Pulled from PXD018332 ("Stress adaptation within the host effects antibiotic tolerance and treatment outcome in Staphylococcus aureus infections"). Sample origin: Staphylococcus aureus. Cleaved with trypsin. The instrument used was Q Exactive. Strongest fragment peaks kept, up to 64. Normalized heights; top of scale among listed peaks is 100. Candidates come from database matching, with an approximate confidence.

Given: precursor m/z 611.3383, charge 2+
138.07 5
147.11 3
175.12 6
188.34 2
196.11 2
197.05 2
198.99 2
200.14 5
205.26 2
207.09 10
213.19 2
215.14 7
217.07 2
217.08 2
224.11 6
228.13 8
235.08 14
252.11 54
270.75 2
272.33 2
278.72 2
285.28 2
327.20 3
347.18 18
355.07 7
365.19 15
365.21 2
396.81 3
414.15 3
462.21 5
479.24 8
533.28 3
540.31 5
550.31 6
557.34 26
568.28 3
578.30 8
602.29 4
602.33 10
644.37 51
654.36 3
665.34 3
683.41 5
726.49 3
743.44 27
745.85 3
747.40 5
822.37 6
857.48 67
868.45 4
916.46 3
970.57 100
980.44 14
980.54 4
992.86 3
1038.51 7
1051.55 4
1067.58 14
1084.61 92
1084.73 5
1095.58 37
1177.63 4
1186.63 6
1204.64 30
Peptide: HNLNVSPATIR
Probability correct: 99%
Chemical formula: C52H88N18O16
Calculated mass: 1220.6626 Da
Mass error: -0.4 ppm
Matched intensity: 73%
Backbone bonds with an ion: 7 of 10
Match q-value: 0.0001
Protein match: Heat-inducible transcription repressor HrcA (hrcA, P68794)
Location: 33-43
Measured neutral mass: 1220.662 Da
Order not shown by the fragments: P7-I10
Identified fragments:
  175.12 y1
  200.14 internal NL-CO
  215.14 internal TI
  224.11 a2
  228.13 internal NL
  235.08 b2-NH3
  252.11 b2
  327.20 internal LNV
  347.18 b3-H2O
  365.19 b3
  462.21 b4-NH3
  479.24 b4
  540.31 y5-NH3
  550.31 a5
  557.34 y5
  578.30 b5
  602.33 precursor-H2O²⁺
  644.37 y6
  665.34 b6
  743.44 y7
  857.48 y8
  916.46 b9-H2O
  970.57 y9
  1067.58 y10-NH3
  1084.61 y10